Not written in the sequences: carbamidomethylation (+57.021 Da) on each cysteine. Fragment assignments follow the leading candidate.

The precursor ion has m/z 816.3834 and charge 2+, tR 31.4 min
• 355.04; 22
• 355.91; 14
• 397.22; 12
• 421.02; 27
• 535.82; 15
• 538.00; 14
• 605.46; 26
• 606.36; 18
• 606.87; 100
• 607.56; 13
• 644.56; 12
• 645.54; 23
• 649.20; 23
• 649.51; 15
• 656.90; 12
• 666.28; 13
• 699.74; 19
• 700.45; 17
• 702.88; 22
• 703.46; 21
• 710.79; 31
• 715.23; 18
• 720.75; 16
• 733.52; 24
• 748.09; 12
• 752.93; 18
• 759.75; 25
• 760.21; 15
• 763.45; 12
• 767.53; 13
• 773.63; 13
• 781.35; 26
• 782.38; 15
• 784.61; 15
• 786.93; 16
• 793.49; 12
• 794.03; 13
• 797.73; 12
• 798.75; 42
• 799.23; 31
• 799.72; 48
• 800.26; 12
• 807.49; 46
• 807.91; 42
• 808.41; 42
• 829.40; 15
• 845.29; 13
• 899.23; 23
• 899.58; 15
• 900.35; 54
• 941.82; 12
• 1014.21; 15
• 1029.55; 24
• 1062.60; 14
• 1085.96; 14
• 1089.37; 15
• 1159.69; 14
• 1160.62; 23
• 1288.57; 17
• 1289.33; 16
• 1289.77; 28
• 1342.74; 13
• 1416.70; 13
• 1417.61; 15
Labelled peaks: 649.20 y7, 715.23 b6-H2O, 807.49 parent-H2O++, 899.23 y9, 1288.57 y12, 1416.70 y13
Putative peptide: SKQEMESYSTGLGSK (confidence 0.99)
Modified residues: none; Theoretical neutral mass: 1630.7509 Da; Matched intensity: 10%; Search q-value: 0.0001; Precursor neutral mass: 1630.752 Da

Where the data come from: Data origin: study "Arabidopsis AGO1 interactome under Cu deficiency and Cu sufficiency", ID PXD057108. Material from Arabidopsis thaliana was analysed. The study searches for proteins interacting with ARGONAUTE 1 (AGO1) in Arabidopsis seedlings grown under copper deficiency or copper sufficiency. Twin-Strep-tagged AGO1 complexes from independent transgenic lines were affinity purified and identified by tandem MS, with a TST-GFP line as a control for nonspecific binding. Experimental condition: strain: Col-0; material: seedlings; time: 12 days growth; extract: Strep-Tactin affinity purification of TST-AGO1 complexes. Digest: trypsin. Tandem mass spectra were obtained on Orbitrap Fusion by means of CID fragmentation. Low-resolution MS/MS; allow 0.5 m/z on fragment masses.